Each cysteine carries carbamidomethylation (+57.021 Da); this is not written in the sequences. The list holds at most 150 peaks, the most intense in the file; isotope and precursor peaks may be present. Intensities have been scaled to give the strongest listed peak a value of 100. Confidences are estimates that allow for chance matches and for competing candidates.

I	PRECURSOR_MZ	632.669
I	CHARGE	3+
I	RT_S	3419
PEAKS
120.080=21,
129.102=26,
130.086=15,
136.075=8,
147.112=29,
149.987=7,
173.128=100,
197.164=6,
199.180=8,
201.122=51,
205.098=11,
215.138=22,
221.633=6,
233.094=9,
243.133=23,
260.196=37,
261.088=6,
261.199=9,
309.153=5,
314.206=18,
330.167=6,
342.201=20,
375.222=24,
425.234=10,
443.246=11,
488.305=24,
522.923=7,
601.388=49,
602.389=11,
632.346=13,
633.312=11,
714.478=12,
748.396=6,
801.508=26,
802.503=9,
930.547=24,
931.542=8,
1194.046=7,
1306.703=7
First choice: SIIEFGSTMESILLDIK, probability 99%
Formula: C85H142N18O28S; Bonds covered: 12 of 16; Protein match: Serine protease FAM111A (FAM111A, Q96PZ2); Residues: 570-586; Residues the ladder does not order: S1-I2, G6-M9
Matched peaks: y1 = 147.112, y2 = 260.196, y3 = 375.222, y4 = 488.305, y5 = 601.388, y6 = 714.478, y7 = 801.508, y8 = 930.547, y12 = 1306.703, b2 = 201.122, b3 = 314.206, b4 = 443.246, y1-18 = 129.102, y1-17 = 130.086, b4-18 = 425.234, a2 = 173.128, internal FG = 205.098, internal IE-28 = 215.138, internal TM = 233.094, internal IE = 243.133, internal ME = 261.088, internal ESI = 330.167, internal LLD = 342.201, imm(F) = 120.080, y2 isotope = 261.199, y5 isotope = 602.389

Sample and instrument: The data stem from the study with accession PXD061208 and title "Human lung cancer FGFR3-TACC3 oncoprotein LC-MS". The analysed material came from Homo sapiens. RIPA lysis, anti-FLAG M2 bead immunoprecipitation, FASP trypsin digestion; nanoLC (C18, 60 min gradient) on Orbitrap Exploris 480 with FAIMS (-40/-60 V), DDA HCD, label-free. The sample: strain: A549; material: cell lysate immunoprecipitate; extract: anti-FLAG immunoprecipitation. The protein sample was treated with trypsin for digestion. Note that the data were acquired on Orbitrap Exploris 480 with HCD fragmentation.